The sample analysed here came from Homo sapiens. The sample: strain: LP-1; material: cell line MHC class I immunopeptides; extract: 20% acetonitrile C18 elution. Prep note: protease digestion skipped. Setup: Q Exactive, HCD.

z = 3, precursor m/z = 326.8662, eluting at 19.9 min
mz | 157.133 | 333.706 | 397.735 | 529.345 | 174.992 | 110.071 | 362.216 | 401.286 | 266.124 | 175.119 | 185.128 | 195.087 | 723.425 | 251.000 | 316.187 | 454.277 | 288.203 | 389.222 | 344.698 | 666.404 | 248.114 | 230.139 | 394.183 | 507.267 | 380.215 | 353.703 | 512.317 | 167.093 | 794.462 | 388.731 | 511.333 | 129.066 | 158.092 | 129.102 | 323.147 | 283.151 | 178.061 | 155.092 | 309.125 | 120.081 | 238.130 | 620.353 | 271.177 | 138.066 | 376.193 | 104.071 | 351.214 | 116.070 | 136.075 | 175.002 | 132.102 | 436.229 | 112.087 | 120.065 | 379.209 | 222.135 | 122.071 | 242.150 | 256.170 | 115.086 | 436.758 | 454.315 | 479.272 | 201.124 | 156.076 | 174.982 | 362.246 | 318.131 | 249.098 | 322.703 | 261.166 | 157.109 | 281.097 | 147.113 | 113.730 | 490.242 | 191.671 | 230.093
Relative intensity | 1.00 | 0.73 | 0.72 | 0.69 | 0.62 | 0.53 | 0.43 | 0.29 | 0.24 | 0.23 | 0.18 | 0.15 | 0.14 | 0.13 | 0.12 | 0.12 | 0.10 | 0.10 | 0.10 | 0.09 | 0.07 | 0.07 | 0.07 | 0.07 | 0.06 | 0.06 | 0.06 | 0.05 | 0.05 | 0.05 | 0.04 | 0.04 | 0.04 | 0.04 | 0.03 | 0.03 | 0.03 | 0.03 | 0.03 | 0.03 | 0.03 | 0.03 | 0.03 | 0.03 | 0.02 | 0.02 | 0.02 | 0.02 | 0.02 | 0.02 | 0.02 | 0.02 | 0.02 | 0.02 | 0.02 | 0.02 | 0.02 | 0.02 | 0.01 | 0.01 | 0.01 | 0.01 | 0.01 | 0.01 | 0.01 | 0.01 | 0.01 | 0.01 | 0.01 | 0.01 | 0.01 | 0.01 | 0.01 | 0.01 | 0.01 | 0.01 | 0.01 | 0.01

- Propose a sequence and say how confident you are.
  1) ALAGHQLIR, firm

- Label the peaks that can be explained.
  y1 (175.119) | y2 (288.203) | y3 (401.286) | y4 (529.345) | y5 (666.404) | y5^2 (333.706) | y6 (723.425) | y6^2 (362.216) | y7 (794.462) | y7^2 (397.735) | y8^2 (454.277) | b2 (185.128) | y1-H2O (157.109) | y1-NH3 (158.092) | y2-NH3 (271.177) | y4-H2O (511.333) | y4-NH3 (512.317) | y6-NH3^2 (353.703) | y7-NH3^2 (389.222) | a2 (157.133) | int. AG (129.066) | int. GH-CO (167.093) | int. GH (195.087) | int. HQ-CO (238.130) | int. QL (242.150) | int. HQ (266.124) | int. GHQ (323.147) | int. HQL (379.209) | int. AGHQ (394.183) | int. GHQL (436.229) | imm H (110.071) | imm R-NH3 (112.087)

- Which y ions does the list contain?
  y1, y2, y3, y4, y5, y6, y7 and y8.